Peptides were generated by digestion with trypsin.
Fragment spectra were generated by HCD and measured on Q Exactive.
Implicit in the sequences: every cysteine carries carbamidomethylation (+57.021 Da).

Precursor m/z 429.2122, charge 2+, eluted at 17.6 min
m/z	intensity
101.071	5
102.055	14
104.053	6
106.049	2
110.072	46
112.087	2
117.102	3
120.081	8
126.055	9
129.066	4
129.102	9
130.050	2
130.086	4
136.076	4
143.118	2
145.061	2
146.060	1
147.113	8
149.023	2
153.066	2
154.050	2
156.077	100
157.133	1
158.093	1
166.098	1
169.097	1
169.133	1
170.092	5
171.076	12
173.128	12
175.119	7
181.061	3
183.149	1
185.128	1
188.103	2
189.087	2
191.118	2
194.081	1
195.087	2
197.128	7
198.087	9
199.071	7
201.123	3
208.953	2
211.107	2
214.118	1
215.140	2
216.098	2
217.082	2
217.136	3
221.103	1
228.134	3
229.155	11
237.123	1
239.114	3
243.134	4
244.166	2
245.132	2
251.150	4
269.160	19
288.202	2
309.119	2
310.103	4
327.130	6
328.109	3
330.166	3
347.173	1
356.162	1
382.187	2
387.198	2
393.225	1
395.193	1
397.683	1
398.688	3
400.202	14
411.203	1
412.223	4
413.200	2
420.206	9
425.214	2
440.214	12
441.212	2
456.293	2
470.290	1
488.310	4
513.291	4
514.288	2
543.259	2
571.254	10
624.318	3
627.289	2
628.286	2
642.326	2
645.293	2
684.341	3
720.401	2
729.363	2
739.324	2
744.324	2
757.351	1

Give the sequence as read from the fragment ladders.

For precursor m/z 429.2122 and charge 2+: neutral mass 856.410 Da.

y ions, from the C-terminus, starting at water plus a proton (19.018):
y1 156.077: +137.059 = H
y2 269.160: +113.083 = L/I
y3 400.202: +131.042 = M
y5 642.326: +242.124 = possibly E + L/I, or K + N
y6 729.363: +87.037 = S
Between the last y ion and the whole peptide (MH+): 128.05 = Q

Reading, N- to C-terminus: QS<gap 242.124>MLH (unresolved stretches are given as masses). L stands for leucine or isoleucine, which have the same mass.

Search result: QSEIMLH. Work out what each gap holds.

242.124: EI, 242.127 by calculation
Calculated mass 856.411 Da; observed 856.410 Da.

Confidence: near certain
Fragment assignments: 101.071: a1; 102.055: Imm-E; 104.053: Imm-M; 110.072: Imm-H; 156.077: y1; 188.103: a2; 189.087: int. SE-CO; 198.087: b2-H2O; 199.071: b2-NH3; 215.140: int. EI-CO; 216.098: b2; 217.082: int. SE; 217.136: int. IM-CO; 243.134: int. EI; 245.132: int. IM; 251.150: y2-H2O; 269.160: y2; 327.130: b3-H2O; 330.166: int. SEI; 400.202: y3; 420.206: precursor-H2O++; 440.214: b4-H2O; 571.254: b5-H2O; 624.318: y5-H2O; 642.326: y5; 684.341: b6-H2O; 729.363: y6